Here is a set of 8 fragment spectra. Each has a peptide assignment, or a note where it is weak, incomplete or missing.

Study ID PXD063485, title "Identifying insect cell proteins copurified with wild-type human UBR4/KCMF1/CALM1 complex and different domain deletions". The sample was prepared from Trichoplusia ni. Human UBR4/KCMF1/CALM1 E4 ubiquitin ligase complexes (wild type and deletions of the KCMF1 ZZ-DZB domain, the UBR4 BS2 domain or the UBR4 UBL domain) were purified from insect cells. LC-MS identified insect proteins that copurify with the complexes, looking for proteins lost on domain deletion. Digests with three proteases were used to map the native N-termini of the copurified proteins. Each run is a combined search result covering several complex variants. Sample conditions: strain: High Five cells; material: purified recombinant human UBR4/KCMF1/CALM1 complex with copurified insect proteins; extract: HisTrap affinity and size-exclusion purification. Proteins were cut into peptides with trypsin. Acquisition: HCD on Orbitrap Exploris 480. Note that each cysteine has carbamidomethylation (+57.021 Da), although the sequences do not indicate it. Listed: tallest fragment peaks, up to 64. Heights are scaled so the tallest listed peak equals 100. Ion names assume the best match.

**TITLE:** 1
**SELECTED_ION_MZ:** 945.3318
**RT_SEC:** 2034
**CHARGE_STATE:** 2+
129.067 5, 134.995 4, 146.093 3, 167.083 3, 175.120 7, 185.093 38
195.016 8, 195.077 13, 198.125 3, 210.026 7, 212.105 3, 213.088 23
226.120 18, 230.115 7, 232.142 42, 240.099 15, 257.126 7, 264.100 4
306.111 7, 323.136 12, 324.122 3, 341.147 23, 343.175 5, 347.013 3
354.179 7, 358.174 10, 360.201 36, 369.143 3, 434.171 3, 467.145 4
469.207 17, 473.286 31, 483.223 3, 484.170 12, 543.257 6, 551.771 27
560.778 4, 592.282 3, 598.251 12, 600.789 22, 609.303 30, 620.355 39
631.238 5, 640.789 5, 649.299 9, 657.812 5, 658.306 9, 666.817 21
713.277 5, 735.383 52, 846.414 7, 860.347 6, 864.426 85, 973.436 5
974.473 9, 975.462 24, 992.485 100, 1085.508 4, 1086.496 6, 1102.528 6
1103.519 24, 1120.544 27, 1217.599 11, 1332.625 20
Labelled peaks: -
Peptide call: none found

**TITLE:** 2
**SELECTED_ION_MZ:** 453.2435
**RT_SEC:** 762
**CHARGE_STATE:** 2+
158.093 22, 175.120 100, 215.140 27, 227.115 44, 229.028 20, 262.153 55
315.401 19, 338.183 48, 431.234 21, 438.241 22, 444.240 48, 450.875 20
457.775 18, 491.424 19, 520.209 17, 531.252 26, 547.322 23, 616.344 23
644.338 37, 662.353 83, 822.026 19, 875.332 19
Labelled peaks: y1 +R at 175.120; y2 +S at 262.153; y5 +ATL at 547.322; y6 +D at 662.353; b5 at 531.252; b6 +L at 644.338; y1-NH3 at 158.093; b2-NH3 at 227.115; a6 at 616.344; precursor-H2O²⁺ at 444.240; int(TL) at 215.140
Peptide call: SRDATLSR (high)
Stretches of unproven order: S1-R2, A4-T5

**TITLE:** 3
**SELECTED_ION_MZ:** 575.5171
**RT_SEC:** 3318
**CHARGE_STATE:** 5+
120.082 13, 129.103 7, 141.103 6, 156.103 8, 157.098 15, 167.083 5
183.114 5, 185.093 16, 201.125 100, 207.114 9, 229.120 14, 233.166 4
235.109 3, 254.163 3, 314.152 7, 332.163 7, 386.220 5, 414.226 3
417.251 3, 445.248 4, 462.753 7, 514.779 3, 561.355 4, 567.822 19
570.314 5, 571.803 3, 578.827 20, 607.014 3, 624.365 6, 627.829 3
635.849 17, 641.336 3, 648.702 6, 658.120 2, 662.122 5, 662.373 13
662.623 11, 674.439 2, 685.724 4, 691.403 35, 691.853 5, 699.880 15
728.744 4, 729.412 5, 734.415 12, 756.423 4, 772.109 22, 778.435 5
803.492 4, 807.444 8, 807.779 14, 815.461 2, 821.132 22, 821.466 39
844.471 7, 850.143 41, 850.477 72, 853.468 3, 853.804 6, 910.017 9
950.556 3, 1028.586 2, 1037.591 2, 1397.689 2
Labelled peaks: y9²⁺ at 578.827; y9³⁺ at 386.220; y10²⁺ +N at 635.849; y11²⁺ +Q at 699.880; y12²⁺ +I at 756.423; y15²⁺ +PPL at 910.017; y15³⁺ at 607.014; y17³⁺ +PR at 691.403; y18³⁺ +E at 734.415; y19³⁺ +I at 772.109; y20³⁺ +F at 821.132; y21³⁺ +S at 850.143; b2 +DI at 229.120; y1-H2O at 129.103; y9-NH3²⁺ at 570.314; b13-H2O²⁺ at 729.412; a2 at 201.125; int(PS-CO) at 157.098; int(PS-H2O) at 167.083; int(PS) at 185.093; int(SF-CO) at 207.114; int(SF) at 235.109; int(PR) at 254.163; int(PSF-H2O) at 314.152; int(PSF) at 332.163; int(IPSF) at 445.248; int(PRPPL) at 561.355; int(PRPPLI) at 674.439; immonium F at 120.082; y20³⁺ M+1 at 821.466; y21³⁺ M+1 at 850.477
Peptide call: DIPSFIEPRPPLIQNPFMRPRPQK (high)
Stretches of unproven order: D1-I2, P8-R9, P10-L12, P16-K24

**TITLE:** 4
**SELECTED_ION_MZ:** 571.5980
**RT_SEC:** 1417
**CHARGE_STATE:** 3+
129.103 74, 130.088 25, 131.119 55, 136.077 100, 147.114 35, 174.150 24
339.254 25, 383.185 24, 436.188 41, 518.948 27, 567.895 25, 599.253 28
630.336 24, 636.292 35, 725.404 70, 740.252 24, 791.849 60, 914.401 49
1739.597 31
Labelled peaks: -
Peptide call: unknown

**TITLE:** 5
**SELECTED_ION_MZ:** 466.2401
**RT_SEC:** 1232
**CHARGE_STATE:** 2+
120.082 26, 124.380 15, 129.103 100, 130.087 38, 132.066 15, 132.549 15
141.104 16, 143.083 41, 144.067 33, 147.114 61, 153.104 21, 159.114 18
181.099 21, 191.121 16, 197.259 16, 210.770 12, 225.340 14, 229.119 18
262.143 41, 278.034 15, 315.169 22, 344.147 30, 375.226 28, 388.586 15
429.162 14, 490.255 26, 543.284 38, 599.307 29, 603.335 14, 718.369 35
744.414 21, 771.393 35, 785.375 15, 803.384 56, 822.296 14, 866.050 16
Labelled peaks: -
Peptide call: no peptide assigned

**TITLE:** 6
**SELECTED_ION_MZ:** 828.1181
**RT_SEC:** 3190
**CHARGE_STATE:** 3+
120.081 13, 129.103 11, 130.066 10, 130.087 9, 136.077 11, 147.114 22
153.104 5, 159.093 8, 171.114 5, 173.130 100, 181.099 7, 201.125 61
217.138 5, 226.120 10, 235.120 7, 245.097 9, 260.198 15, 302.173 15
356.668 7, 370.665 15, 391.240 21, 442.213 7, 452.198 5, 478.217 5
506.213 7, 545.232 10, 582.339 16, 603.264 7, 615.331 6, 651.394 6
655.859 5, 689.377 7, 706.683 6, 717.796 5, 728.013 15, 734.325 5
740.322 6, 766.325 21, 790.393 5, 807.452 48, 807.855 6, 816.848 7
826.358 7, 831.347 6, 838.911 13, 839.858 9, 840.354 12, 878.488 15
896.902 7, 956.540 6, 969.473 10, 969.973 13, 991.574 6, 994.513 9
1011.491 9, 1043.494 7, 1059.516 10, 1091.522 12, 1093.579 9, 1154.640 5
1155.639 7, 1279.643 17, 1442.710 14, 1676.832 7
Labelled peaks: y6 at 582.339; y8 +PQ at 807.452; y9 +A at 878.488; y10 +L at 991.574; y11 +Y at 1154.640; b7 at 689.377; b10 +PGL at 956.540; b12²⁺ +WS at 615.331; b13-H2O²⁺ at 655.859; immonium Y at 136.077; immonium W at 159.093; y11 M+1 at 1155.639
Peptide call: LAHQPAAPGLWSVYLAPQPAPAAR (high)
Stretches of unproven order: L1-A7, P8-L10, W11-S12, P17-Q18, P19-R24

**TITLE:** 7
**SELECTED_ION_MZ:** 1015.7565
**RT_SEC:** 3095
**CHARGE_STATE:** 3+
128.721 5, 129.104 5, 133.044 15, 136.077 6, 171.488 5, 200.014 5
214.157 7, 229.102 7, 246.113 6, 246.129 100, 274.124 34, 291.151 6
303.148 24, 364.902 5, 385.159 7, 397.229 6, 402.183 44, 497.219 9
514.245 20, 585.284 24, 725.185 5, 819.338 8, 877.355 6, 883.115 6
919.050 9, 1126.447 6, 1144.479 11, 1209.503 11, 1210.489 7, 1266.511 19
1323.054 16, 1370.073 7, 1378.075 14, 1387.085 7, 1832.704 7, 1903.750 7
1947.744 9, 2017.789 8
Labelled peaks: y2 +HF at 303.148; y4 +PN at 514.245; y5 +A at 585.284; y13²⁺ at 819.338; b2 +CL at 274.124; b3 +Q at 402.183; b20²⁺ at 1266.511; y4-NH3 at 497.219; y22-NH3²⁺ at 1378.075; b3-NH3 at 385.159; a1 at 133.044; a2 at 246.129; immonium Y at 136.077
Peptide call: CLQLDEYELEDRCDEFTEDAPNHF (high)
Stretches of unproven order: C1-L2, L4-D11, R12-D19, P21-N22, H23-F24

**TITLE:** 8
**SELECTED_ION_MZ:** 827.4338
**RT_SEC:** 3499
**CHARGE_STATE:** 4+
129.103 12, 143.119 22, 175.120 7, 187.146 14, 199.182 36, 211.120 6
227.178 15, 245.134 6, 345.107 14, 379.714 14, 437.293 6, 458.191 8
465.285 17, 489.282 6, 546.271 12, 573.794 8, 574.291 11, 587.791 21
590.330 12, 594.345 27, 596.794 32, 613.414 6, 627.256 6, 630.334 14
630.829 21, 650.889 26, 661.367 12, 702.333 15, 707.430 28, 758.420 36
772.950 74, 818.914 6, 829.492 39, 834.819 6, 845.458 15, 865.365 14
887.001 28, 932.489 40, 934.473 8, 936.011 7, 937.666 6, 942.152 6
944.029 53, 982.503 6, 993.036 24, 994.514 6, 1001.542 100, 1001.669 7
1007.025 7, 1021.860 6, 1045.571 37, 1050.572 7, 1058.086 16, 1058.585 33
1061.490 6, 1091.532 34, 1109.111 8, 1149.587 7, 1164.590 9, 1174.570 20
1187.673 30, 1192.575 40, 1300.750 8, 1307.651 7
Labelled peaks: -
Peptide call: unassigned